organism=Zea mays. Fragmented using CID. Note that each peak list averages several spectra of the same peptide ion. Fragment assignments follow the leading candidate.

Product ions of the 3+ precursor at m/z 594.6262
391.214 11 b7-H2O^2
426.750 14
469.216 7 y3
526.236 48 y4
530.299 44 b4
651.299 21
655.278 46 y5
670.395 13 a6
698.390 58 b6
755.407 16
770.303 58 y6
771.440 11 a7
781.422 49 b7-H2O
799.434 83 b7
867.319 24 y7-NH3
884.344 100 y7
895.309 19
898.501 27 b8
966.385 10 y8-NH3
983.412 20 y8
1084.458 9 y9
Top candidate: LRPYPATVNDEGMYR (high)
Matched intensity: 90%
Backbone bonds with an ion: 8 of 14